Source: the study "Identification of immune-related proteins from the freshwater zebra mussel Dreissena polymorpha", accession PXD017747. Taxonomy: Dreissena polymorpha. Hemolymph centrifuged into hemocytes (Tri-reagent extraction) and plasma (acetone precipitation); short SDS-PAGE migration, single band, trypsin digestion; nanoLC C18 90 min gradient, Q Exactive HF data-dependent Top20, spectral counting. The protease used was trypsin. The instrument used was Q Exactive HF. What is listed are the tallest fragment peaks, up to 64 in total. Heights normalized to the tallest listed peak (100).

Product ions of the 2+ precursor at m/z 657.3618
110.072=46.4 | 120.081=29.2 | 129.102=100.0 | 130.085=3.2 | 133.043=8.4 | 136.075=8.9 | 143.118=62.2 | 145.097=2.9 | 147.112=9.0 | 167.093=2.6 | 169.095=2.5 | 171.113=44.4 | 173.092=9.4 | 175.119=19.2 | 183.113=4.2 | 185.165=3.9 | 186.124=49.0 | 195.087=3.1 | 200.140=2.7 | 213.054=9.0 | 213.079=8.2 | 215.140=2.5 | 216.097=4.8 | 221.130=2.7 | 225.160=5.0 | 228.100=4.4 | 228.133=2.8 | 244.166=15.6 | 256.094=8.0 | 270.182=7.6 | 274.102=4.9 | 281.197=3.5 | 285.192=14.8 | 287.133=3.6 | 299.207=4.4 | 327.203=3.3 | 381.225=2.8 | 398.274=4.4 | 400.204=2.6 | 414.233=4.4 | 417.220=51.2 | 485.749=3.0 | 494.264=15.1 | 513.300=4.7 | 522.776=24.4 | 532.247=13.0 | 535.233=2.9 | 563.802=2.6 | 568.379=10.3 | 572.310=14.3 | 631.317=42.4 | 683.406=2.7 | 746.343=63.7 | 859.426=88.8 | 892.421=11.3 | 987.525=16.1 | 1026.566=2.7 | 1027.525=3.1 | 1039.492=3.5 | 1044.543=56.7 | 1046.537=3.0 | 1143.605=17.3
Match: GIVGKLDVDNGAR (99%)
PTMs: none
Molecular formula: C55H96N18O19
Theoretical neutral mass: 1312.7099 Da
Cleavages seen: 9 of 12
Protein's organism: Dreissena polymorpha
Observed mass: 1312.709 Da
Residues the ladder does not order: G1-I2, N10-A12
Labelled peaks: {"859.426": "y_8", "746.343": "y_7", "143.118": "a_2", "1044.543": "y_10", "417.220": "y_4", "186.124": "internal-GK", "171.113": "b_2", "631.317": "y_6", "522.776": "y_10++", "175.119": "y_1", "1143.605": "y_11", "987.525": "y_9", "494.264": "y_9++", "285.192": "internal-VGK", "572.310": "y_11++", "532.247": "y_5", "568.379": "b_6", "270.182": "b_3", "414.233": "internal-GKLD", "398.274": "internal-IVGK", "299.207": "a_4", "327.203": "b_4", "1027.525": "y_10-NH3", "485.749": "y_9-NH3++", "683.406": "b_7", "563.802": "y_11-NH3++"}